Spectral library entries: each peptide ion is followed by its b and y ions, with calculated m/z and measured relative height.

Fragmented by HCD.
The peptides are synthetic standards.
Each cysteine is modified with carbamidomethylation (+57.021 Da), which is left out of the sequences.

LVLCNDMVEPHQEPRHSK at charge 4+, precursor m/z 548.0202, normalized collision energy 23
  213.160  0.28 (b2)
  312.682  0.09 (y5^2+)
  326.244  0.03 (b3)
  372.528  0.07 (y9^3+)
  415.543  0.01 (y10^3+)
  448.565  0.01 (y11^3+)
  486.274  0.01 (b4)
  492.246  0.02 (y12^3+)
  509.762  0.02 (y8^2+)
  530.588  0.01 (y13^3+)
  558.289  0.30 (y9^2+)
  568.602  0.04 (y14^3+)
  621.946  0.32 (y15^3+)
  622.810  0.12 (y10^2+)
  624.358  0.01 (y5)
  659.640  1.00 (y16^3+)
  672.344  0.15 (y11^2+)
  692.663  0.06 (y17^3+)
  715.344  0.05 (b6)
  737.865  0.07 (y12^2+)
  783.358  0.02 (b13^2+)
  795.378  0.06 (y13^2+)
  846.385  0.03 (b7)
  852.400  0.24 (y14^2+)
  932.415  0.06 (y15^2+)

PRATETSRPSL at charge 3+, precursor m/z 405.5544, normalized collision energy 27
  132.102  0.13 (y1)
  163.103  0.01 (b3^2+)
  213.627  0.13 (b4^2+)
  219.134  0.03 (y2)
  254.161  0.11 (b2)
  278.148  0.30 (b5^2+)
  280.164  0.01 (y5^2+)
  316.187  0.14 (y3)
  325.198  0.06 (b3)
  328.672  0.09 (b6^2+)
  330.687  0.06 (y6^2+)
  426.246  0.36 (b4)
  450.238  0.27 (b8^2+)
  472.288  0.17 (y4)
  498.765  0.02 (b9^2+)
  542.281  0.61 (b10^2+)
  555.289  0.54 (b5)
  559.320  1.00 (y5)
  656.336  0.04 (b6)
  660.367  0.75 (y6)
  789.410  0.06 (y7)

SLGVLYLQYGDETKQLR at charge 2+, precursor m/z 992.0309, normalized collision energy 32
  175.119  0.11 (y1)
  201.123  0.21 (b2)
  258.145  0.55 (b3)
  288.203  0.06 (y2)
  357.213  0.44 (b4)
  416.262  0.11 (y3)
  470.297  0.18 (b5)
  544.357  0.08 (y4)
  555.283  0.03 (y9^2+)
  619.312  0.03 (y10^2+)
  633.361  0.13 (b6)
  645.404  0.15 (y5)
  675.854  0.14 (y11^2+)
  746.445  0.04 (b7)
  757.386  0.23 (y12^2+)
  774.447  0.34 (y6)
  813.928  0.20 (y13^2+)
  863.462  0.04 (y14^2+)
  874.503  0.04 (b8)
  889.474  0.10 (y7)
  891.973  0.11 (y15^2+)
  946.495  0.79 (y8)
  1109.559  1.00 (y9)
  1237.617  0.88 (y10)
  1350.701  0.92 (y11)
  1513.765  0.76 (y12)
  1626.849  0.38 (y13)
  1782.938  0.05 (y15)

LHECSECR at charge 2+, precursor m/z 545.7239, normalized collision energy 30
  175.119  0.07 (y1)
  251.150  0.65 (b2)
  335.150  0.11 (y2)
  380.193  0.14 (b3)
  489.182  1.00 (y7^2+)
  551.224  0.04 (y4)
  711.255  0.35 (y5)
  840.297  0.92 (y6)
  916.329  0.03 (b7)

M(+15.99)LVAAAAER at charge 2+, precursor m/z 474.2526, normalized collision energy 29
  175.119  0.07 (y1)
  261.127  0.40 (b2)
  304.162  0.02 (y2)
  360.195  0.39 (b3)
  375.199  0.05 (y3)
  431.232  0.02 (b4)
  446.236  0.14 (y4)
  517.273  0.26 (y5)
  588.310  1.00 (y6)
  687.378  0.89 (y7)
  800.462  0.11 (y8)

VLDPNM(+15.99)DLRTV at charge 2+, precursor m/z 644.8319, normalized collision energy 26
  213.160  0.20 (b2)
  219.134  0.02 (y2)
  328.187  0.21 (b3)
  375.235  0.05 (y3)
  432.716  0.03 (y7^2+)
  481.242  1.00 (y8^2+)
  488.319  0.09 (y4)
  535.769  0.01 (b9^2+)
  538.756  0.50 (y9^2+)
  586.292  0.02 (b10^2+)
  595.298  0.07 (y10^2+)
  603.346  0.05 (y5)
  750.381  0.05 (y6)
  801.345  0.02 (b7)
  864.424  0.06 (y7)
  914.429  0.01 (b8)
  961.477  0.52 (y8)
  1076.504  0.43 (y9)
  1189.588  0.03 (y10)